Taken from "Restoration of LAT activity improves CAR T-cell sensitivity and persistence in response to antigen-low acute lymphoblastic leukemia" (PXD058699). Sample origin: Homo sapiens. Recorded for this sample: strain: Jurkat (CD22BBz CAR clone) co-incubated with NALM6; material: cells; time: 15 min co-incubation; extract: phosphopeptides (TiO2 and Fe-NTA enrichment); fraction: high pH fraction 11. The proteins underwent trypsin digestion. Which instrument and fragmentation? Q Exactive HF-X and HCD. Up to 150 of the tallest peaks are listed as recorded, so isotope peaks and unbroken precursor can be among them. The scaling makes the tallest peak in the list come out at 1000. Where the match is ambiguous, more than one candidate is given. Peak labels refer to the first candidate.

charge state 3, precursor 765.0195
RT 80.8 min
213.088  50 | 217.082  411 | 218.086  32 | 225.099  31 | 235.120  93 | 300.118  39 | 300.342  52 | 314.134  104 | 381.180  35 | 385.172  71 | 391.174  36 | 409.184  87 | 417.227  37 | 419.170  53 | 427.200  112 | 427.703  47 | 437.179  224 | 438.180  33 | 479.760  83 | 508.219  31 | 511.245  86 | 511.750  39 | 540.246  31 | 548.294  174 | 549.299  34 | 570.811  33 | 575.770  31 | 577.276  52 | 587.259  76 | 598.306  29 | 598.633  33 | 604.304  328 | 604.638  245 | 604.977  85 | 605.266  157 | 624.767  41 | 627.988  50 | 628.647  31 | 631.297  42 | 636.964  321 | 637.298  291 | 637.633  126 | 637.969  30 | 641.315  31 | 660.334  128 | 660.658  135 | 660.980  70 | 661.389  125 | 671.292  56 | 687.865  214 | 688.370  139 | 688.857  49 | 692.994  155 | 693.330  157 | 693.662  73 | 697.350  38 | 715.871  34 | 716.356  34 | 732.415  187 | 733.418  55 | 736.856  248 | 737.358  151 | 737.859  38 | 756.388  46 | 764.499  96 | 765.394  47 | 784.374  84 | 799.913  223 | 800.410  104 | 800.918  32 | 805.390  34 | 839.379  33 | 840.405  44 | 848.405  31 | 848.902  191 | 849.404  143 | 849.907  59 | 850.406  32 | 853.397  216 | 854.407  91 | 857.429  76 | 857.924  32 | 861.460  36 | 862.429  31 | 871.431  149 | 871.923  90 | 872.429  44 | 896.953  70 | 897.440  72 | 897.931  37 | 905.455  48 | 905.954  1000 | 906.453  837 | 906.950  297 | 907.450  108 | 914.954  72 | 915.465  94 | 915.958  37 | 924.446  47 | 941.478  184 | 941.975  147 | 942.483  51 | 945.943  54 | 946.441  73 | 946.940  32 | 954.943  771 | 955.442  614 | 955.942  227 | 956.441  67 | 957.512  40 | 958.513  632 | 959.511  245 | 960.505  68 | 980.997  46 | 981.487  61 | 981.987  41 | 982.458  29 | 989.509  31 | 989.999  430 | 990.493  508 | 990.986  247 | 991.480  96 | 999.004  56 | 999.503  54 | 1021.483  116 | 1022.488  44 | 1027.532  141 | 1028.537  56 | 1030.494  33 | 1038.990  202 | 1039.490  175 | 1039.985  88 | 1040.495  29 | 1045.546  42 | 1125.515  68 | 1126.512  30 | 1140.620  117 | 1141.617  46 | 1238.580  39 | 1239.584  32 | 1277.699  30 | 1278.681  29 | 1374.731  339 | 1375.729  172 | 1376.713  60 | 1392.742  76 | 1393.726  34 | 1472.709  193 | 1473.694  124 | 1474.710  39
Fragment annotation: 213.088 = internal PD, 217.082 = b2, 218.086 = b2 isotope, 225.099 = internal SH, 235.120 = internal HP, 300.118 = internal PDS, 314.134 = b3, 381.180 = internal PAPD, 385.172 = b4, 437.179 = internal PDSH, 438.180 = internal PDSH isotope, 479.760 = y8^2+, 548.294 = y4, 549.299 = y4 isotope, 570.811 = y10-H3PO4^2+, 575.770 = b11-H2O^2+, 605.266 = internal PAPDSH, 671.292 = internal PDSHPH, 687.865 = y12-H3PO4^2+, 688.370 = y12-H3PO4^2+ isotope, 692.994 = y18^3+, 693.330 = y18^3+ isotope, 693.662 = y18^3+ 2nd isotope, 732.415 = y6, 733.418 = y6 isotope, 736.856 = y12^2+, 737.358 = y12^2+ isotope, 737.859 = y12^2+ 2nd isotope, 799.913 = y14-H3PO4^2+, 800.410 = y14-H3PO4^2+ isotope, 800.918 = y14-H3PO4^2+ 2nd isotope, 805.390 = y13^2+, 848.902 = y14^2+, 849.404 = y14^2+ isotope, 849.907 = y14^2+ 2nd isotope, 850.406 = y14^2+ 3rd isotope, 857.429 = y15-H3PO4^2+, 857.924 = y15-H3PO4^2+ isotope, 861.460 = y7, 905.954 = y16-H3PO4^2+, 906.453 = y16-H3PO4^2+ isotope, 906.950 = y16-H3PO4^2+ 2nd isotope, 907.450 = y16-H3PO4^2+ 3rd isotope, 941.478 = y8-NH3, 942.483 = y8-NH3 isotope, 945.943 = y16-H2O^2+, 946.441 = y16-H2O^2+ isotope, 946.940 = y16-H2O^2+ 2nd isotope, 954.943 = y16^2+, 955.442 = y16^2+ isotope, 955.942 = y16^2+ 2nd isotope, 956.441 = y16^2+ 3rd isotope, 958.513 = y8, 959.511 = y8 isotope, 989.999 = y18-H3PO4^2+, 990.493 = y18-H3PO4^2+ isotope, 990.986 = y18-H3PO4^2+ 2nd isotope, 991.480 = y18-H3PO4^2+ 3rd isotope, 1027.532 = y9-H3PO4, 1028.537 = y9-H3PO4 isotope, 1038.990 = y18^2+, 1039.490 = y18^2+ isotope, 1039.985 = y18^2+ 2nd isotope, 1040.495 = y18^2+ 3rd isotope, 1125.515 = y9, 1126.512 = y9 isotope, 1140.620 = y10-H3PO4, 1141.617 = y10-H3PO4 isotope, 1238.580 = y10, 1239.584 = y10 isotope, 1374.731 = y12-H3PO4, 1375.729 = y12-H3PO4 isotope, 1472.709 = y12
Rank 1: SEPAPDSHPHLS[Phospho]PEALGYFR[Label:13C(6)] (near certain)
Mods: phosphorylation on S12 and a heavy SILAC label on R20; Elemental formula: C93[13C]6H144N27O34P; Precursor mass error: +2.6 ppm; Matched intensity: 68%; Source protein: Nucleolar protein 9 (NOP9, Q86U38); Protein positions: 47-66; Measured neutral mass: 2292.037 Da